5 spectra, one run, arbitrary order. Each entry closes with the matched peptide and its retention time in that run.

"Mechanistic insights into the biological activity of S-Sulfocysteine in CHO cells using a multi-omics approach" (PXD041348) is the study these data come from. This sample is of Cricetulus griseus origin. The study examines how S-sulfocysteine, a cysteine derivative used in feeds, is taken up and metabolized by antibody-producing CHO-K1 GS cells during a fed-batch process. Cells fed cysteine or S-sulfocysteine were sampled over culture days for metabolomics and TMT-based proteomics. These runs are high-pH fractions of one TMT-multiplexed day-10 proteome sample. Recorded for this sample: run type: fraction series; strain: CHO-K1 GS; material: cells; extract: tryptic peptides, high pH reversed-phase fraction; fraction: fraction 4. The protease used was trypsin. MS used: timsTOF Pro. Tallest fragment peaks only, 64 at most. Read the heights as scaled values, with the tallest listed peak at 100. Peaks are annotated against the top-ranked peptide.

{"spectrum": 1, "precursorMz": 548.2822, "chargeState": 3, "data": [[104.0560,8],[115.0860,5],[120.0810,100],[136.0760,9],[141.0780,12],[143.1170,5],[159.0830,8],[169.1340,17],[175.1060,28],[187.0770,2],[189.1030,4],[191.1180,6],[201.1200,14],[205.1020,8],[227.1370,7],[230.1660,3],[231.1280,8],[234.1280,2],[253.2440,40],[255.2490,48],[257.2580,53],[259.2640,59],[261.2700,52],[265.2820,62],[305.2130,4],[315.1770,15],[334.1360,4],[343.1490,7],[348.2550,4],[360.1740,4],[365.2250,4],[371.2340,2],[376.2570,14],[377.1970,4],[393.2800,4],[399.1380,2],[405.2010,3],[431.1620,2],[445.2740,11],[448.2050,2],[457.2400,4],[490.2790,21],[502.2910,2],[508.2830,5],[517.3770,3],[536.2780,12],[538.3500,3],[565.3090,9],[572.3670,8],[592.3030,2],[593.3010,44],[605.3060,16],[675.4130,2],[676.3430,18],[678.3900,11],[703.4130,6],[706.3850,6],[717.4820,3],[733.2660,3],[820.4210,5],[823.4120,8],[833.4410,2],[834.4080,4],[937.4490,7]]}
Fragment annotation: [(377.1970, "y3 +MAR"), (189.1030, "y3++"), (490.2790, "y4 +L"), (605.3060, "y5 +D"), (676.3430, "y6 +A"), (823.4120, "y7 +F"), (937.4490, "y8 +N"), (376.2570, "b1 +(tmtpro)-A"), (536.2780, "b2 +C(cam)"), (593.3010, "b3 +G"), (706.3850, "b4 +L"), (820.4210, "b5 +N"), (360.1740, "y3-NH3"), (348.2550, "a1"), (508.2830, "a2"), (565.3090, "a3"), (678.3900, "a4"), (334.1360, "int(FAD)"), (120.0810, "imm F"), (305.2130, "tag ion")]
Putative peptide: (tmtpro)-AC(cam)GLNFADLMAR, high
tR = 131.0 min

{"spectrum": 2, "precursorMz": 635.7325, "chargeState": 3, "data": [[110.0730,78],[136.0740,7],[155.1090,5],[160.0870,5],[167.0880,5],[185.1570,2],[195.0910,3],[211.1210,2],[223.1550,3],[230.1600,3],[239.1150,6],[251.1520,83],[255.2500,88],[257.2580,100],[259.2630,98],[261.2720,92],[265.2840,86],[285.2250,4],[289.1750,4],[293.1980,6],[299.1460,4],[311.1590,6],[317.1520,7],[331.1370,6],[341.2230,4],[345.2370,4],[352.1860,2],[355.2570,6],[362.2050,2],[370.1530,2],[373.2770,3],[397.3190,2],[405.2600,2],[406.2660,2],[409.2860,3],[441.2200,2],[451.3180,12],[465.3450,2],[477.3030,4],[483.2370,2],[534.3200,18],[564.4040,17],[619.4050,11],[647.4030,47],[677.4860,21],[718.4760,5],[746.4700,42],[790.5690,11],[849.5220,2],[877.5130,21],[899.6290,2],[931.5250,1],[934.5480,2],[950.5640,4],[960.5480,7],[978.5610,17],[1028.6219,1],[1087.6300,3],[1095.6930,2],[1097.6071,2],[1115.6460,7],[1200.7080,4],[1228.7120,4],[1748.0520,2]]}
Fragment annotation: [(451.3180, "y1 +K(tmtpro)"), (564.4040, "y2 +L"), (677.4860, "y3 +I"), (790.5690, "y4 +L"), (406.2660, "b1 +(tmtpro)-T"), (477.3030, "b2 +A"), (534.3200, "b3 +G"), (647.4030, "b4 +L"), (746.4700, "b5 +V"), (877.5130, "b6 +M"), (978.5610, "b7 +T"), (1228.7120, "b9 +HL"), (960.5480, "b7-H2O"), (1097.6071, "b8-H2O"), (619.4050, "a4"), (718.4760, "a5"), (849.5220, "a6"), (950.5640, "a7"), (1200.7080, "a9"), (370.1530, "int(MTH)"), (483.2370, "int(MTHL)"), (110.0730, "imm H")]
Putative peptide: (tmtpro)-TAGLVMTHLILK(tmtpro), high
tR = 128.9 min

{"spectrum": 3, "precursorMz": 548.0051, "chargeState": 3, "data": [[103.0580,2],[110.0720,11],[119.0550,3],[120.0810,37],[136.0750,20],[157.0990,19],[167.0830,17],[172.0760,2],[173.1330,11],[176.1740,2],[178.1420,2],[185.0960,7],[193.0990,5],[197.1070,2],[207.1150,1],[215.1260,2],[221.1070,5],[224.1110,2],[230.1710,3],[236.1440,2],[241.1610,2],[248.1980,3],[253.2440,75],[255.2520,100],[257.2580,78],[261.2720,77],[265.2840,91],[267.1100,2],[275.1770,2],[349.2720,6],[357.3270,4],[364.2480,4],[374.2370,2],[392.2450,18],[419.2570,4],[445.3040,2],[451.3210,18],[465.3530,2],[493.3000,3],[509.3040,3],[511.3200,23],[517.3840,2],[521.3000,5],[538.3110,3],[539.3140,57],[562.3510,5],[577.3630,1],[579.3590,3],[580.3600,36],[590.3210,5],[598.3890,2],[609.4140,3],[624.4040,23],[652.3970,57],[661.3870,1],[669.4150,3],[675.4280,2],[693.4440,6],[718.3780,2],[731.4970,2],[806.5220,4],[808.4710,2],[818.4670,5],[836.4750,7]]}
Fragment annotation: [(451.3210, "y1 +K(tmtpro)"), (580.3600, "y2 +E"), (693.4440, "y3 +I"), (806.5220, "y4 +L"), (392.2450, "b1 +(tmtpro)-S"), (539.3140, "b2 +F"), (652.3970, "b3 +I"), (836.4750, "b5 +PS"), (562.3510, "y2-H2O"), (675.4280, "y3-H2O"), (521.3000, "b2-H2O"), (818.4670, "b5-H2O"), (364.2480, "a1"), (511.3200, "a2"), (624.4040, "a3"), (120.0810, "imm F")]
Putative peptide: (tmtpro)-SFIPSLIEK(tmtpro), high
tR = 136.4 min

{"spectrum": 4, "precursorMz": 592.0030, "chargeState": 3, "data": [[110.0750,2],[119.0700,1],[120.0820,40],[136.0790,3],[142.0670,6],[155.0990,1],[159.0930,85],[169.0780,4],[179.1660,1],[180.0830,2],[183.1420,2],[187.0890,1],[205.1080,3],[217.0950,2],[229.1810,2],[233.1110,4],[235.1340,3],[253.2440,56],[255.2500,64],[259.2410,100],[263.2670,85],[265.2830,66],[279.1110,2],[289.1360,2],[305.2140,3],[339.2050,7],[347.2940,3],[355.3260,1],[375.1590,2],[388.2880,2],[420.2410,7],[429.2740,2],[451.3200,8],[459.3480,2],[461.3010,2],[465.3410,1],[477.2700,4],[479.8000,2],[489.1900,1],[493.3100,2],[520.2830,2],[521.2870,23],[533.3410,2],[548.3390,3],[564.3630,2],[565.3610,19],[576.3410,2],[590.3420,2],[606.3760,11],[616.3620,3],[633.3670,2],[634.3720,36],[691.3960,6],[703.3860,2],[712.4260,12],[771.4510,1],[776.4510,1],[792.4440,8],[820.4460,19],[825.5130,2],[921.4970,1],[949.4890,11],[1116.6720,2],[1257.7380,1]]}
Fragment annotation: [(451.3200, "y1 +K(tmtpro)"), (565.3610, "y2 +N"), (712.4260, "y3 +F"), (825.5130, "y4 +L"), (420.2410, "b1 +(tmtpro)-D"), (521.2870, "b2 +T"), (634.3720, "b3 +L"), (820.4460, "b4 +W"), (949.4890, "b5 +E"), (548.3390, "y2-NH3"), (616.3620, "b3-H2O"), (606.3760, "a3"), (921.4970, "a5"), (120.0820, "imm F"), (159.0930, "imm W"), (305.2140, "tag ion")]
Putative peptide: (tmtpro)-DTLWELFNK(tmtpro), high
tR = 156.3 min

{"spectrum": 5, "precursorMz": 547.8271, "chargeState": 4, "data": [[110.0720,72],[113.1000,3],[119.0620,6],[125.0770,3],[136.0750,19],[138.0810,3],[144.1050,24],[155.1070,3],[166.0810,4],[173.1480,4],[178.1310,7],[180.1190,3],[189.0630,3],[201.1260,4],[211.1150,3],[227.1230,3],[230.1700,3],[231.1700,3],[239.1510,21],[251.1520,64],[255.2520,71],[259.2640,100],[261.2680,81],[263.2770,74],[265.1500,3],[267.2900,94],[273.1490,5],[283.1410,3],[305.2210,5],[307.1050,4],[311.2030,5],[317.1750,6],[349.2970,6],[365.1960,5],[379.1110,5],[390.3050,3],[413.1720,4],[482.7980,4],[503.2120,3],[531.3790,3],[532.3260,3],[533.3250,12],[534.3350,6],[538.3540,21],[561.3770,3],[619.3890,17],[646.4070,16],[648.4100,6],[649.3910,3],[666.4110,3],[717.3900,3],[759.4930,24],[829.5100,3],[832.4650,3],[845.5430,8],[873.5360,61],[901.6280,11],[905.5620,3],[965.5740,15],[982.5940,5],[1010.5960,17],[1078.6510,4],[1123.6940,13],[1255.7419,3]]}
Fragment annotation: [(538.3540, "y2 +SK(tmtpro)"), (666.4110, "y3 +Q"), (533.3250, "b2 +(tmtpro)-ID"), (646.4070, "b3 +L"), (759.4930, "b4 +L"), (873.5360, "b5 +N"), (1010.5960, "b6 +H"), (390.3050, "a1"), (845.5430, "a5"), (982.5940, "a6"), (365.1960, "int(LNH)"), (110.0720, "imm H")]
Putative peptide: (tmtpro)-IDLLNHLIQASQSK(tmtpro), high
tR = 149.6 min